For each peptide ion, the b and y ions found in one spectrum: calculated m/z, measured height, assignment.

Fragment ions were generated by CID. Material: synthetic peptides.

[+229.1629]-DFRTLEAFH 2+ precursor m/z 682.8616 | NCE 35
  303.145|7 y2
  345.197|44 b1
  374.182|9 y3
  375.211|4 b4++
  431.753|4 b5++
  492.266|5 b2
  496.274|49 b6++
  503.225|4 y4
  510.767|7 y8++
  531.793|46 b7++
  605.327|100 b8++
  616.309|19 y5
  648.367|16 b3
  717.357|4 y6
  749.414|9 b4
  862.498|8 b5
  873.458|3 y7
  991.541|20 b6
  1020.526|51 y8
  1062.578|16 b7
  1209.646|64 b8

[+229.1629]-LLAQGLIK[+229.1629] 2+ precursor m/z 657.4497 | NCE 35
  343.254|90 b1
  376.276|99 y1
  429.784|2 y6++
  456.338|95 b2
  489.360|61 y2
  527.375|95 b3
  602.444|20 y3
  659.465|30 y4
  712.456|29 b5
  787.524|56 y5
  825.540|57 b6
  858.561|100 y6
  938.624|54 b7
  971.645|85 y7

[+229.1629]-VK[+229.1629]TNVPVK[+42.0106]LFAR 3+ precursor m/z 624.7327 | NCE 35
  246.156|2 y2
  329.239|15 b1
  343.752|7 b2++
  388.245|1 y6++
  393.224|4 y3
  394.276|9 b3++
  436.771|21 y7++
  451.297|100 b4++
  500.831|78 b5++
  506.309|6 y4
  543.327|1 y9++
  549.358|4 b6++
  593.851|1 y10++
  598.892|17 b7++
  676.414|13 y5
  683.945|49 b8++
  686.497|2 b2
  740.487|31 b9++
  772.480|25 y11++
  775.482|7 y6
  814.021|17 b10++
  849.540|15 b11++
  872.535|82 y7
  901.587|4 b4
  971.604|8 y8
  1000.656|13 b5
  1085.647|4 y9
  1186.694|3 y10
  1196.777|2 b7

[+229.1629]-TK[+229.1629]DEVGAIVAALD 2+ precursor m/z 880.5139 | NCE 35
  544.821|3 b6++
  580.340|17 b7++
  636.882|18 b8++
  672.393|2 y7
  686.416|48 b9++
  721.935|73 b10++
  729.414|2 y8
  757.453|100 b11++
  803.503|9 b3
  813.995|24 b12++
  828.483|2 y9
  932.545|1 b4
  1031.614|2 b5
  1159.672|2 b7
  1272.756|3 b8
  1371.825|2 b9

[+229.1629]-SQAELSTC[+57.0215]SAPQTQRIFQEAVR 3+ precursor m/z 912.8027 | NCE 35
  301.666|2 y5++
  317.202|8 b1
  345.224|22 y3
  445.261|16 b2
  474.267|8 y4
  516.298|14 b3
  573.823|2 y9++
  602.326|6 y5
  624.346|6 y10++
  645.341|59 b4
  688.376|2 y11++
  736.902|24 y12++
  749.394|20 y6
  758.425|49 b5
  772.421|20 y13++
  815.937|14 y14++
  845.457|22 b6
  862.478|53 y7
  895.952|41 y15++
  937.965|33 b15++
  946.504|31 b7
  989.992|39 y17++
  994.507|20 b16++
  1018.579|6 y8
  1046.534|67 y18++
  1068.041|14 b17++
  1106.535|8 b8
  1111.055|25 y19++
  1132.071|31 b18++
  1146.638|63 y9
  1193.567|14 b9
  1196.592|100 b19++
  1210.603|29 y21++
  1232.110|67 b20++
  1247.686|18 y10
  1264.604|31 b10
  1281.645|82 b21++
  1472.797|6 y12
  1489.715|4 b12
  1718.822|2 b14

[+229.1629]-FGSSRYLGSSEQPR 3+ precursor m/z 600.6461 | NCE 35
  175.119|4 y1
  272.172|14 y2
  352.172|1 y6++
  377.239|9 b1
  382.716|43 b5++
  400.230|49 y3
  434.260|9 b2
  464.248|7 b6++
  518.757|1 y9++
  521.292|22 b3
  529.273|9 y4
  549.301|10 b8++
  592.817|7 b9++
  608.324|10 b4
  616.305|13 y5
  636.333|22 b10++
  640.323|4 y11++
  683.839|3 y12++
  700.854|100 b11++
  703.337|22 y6
  712.350|36 y13++
  760.358|74 y7
  764.425|77 b5
  813.410|22 b13++
  873.442|22 y8
  1036.506|25 y9
  1400.701|3 b11

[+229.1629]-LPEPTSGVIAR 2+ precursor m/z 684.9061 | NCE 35
  343.254|36 b1
  400.735|1 y8++
  513.783|1 y10++
  515.330|1 y5
  569.350|17 b3
  602.362|2 y6
  666.402|1 b4
  800.462|29 y8
  854.482|2 b6
  911.504|3 b7
  929.505|2 y9
  1010.572|6 b8
  1026.558|100 y10
  1123.656|2 b9
  1194.693|4 b10